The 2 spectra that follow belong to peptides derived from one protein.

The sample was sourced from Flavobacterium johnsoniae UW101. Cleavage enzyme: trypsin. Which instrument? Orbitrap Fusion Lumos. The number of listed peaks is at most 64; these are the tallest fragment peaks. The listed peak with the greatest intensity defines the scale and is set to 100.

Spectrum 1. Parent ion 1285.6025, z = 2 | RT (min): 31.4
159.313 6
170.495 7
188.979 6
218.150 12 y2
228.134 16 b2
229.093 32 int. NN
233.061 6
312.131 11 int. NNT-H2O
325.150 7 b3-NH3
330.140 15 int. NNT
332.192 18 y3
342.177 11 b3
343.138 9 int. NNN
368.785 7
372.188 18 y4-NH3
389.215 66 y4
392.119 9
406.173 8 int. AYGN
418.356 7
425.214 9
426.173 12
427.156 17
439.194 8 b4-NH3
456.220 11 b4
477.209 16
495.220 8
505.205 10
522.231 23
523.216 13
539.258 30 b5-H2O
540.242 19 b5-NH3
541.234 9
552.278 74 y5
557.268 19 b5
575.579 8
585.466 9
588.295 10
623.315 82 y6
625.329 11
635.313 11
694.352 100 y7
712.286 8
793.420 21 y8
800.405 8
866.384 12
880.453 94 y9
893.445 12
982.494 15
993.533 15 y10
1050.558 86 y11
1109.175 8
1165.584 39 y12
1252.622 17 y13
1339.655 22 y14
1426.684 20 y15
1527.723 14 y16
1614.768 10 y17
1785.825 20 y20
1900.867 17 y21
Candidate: INNNTIDGGGSTSSSN[+0.9840]GISVAAYGNAK (confidence 99%)

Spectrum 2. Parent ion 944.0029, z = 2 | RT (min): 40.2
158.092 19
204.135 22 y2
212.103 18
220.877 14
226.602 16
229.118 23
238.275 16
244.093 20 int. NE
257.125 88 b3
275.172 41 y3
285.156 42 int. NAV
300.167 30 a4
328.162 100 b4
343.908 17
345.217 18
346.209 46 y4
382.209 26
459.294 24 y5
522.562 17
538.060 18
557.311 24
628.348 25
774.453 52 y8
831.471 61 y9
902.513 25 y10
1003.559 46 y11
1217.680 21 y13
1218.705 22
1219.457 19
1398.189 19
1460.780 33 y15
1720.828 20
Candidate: AANAVNETLTAGPFALAAGK (confidence 99%)

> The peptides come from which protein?
Conserved repeat domain protein (Fjoh_2687, A5FGF2).